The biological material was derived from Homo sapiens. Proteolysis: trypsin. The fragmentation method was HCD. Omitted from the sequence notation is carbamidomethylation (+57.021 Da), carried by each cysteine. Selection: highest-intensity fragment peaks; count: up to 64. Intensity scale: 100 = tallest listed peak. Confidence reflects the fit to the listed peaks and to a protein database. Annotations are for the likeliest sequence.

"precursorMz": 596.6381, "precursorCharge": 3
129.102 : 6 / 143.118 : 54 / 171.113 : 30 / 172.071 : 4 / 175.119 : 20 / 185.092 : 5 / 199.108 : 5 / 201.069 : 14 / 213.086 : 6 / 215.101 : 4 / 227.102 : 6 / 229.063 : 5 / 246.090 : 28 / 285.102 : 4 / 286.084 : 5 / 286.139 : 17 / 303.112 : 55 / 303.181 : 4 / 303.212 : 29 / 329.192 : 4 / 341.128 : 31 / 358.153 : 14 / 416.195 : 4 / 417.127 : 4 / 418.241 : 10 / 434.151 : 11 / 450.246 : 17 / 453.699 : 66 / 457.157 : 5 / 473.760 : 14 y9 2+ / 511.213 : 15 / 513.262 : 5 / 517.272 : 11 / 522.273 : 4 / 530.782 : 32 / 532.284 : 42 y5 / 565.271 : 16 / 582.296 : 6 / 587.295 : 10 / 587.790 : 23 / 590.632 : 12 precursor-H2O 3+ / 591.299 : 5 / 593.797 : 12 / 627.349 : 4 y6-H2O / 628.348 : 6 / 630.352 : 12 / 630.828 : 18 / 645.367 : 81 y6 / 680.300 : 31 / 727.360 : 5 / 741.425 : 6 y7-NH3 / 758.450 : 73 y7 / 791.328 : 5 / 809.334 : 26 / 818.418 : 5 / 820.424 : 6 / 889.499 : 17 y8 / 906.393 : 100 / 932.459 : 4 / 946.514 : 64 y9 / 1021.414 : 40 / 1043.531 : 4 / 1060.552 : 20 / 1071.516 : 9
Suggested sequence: [Acetyl]-AHSNYRAGMIIDNGVK, probable
Modifications: acetylation on the N-terminus | Theoretical neutral mass: 1786.8785 Da | Precursor error: +7.8 ppm | Intensity explained: 26% | Backbone bonds with an ion: 5 of 15 | Protein match: Cell migration-inducing and hyaluronan-binding protein (CEMIP, Q8WUJ3) | Position in protein: 729-744 | Precursor neutral mass: 1786.892 Da | Residues the ladder does not order: A1-A7, D12-K16